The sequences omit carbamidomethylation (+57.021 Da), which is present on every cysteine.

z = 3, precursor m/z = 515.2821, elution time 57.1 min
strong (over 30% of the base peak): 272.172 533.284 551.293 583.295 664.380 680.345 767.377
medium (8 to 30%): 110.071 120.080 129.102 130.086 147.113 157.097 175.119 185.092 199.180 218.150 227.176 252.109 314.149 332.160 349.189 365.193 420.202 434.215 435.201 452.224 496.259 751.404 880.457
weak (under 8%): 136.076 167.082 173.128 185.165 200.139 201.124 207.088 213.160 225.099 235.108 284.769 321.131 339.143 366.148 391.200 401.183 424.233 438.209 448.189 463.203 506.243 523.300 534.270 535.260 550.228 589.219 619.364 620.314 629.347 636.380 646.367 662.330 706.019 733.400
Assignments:
mz,ion
147.113,y1 +K
218.150,y2 +A
349.189,y3 +M
496.259,y4 +F
583.295,y5 +S
680.345,y6 +P
767.377,y7 +S
880.457,y8 +L
365.193,b3 +INH
452.224,b4 +S
551.293,b5 +V
664.380,b6 +L
129.102,y1-H2O
130.086,y1-NH3
201.124,y2-NH3
332.160,y3-NH3
662.330,y6-H2O
434.215,b4-H2O
435.201,b4-NH3
533.284,b5-H2O
534.270,b5-NH3
646.367,b6-H2O
424.233,b8-NH3++
200.139,a2
523.300,a5
636.380,a6
157.097,internal-SP-CO
167.082,internal-SP-H2O
185.092,internal-SP
185.165,internal-VL-CO
199.180,internal-LL-CO
207.088,internal-HS-H2O
213.160,internal-VL
225.099,internal-HS
227.176,internal-LL
235.108,internal-SF
252.109,internal-NH
321.131,internal-NHS-H2O
339.143,internal-NHS
366.148,internal-SFM
438.209,internal-NHSV
463.203,internal-PSFM
110.071,Imm-H
120.080,Imm-F
Rank 1: INHSVLLSPSFMAK
Confidence: secure, 99%
Chemical formula: C70H114N18O19S | Monoisotopic mass: 1542.8228 Da | Explained intensity: 77% | Bond coverage: 11 of 13 | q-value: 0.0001 | Order taken from the database: I1-H3

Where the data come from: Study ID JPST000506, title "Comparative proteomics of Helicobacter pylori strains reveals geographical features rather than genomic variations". The sample: organism: Helicobacter pylori. The digesting enzyme was trypsin.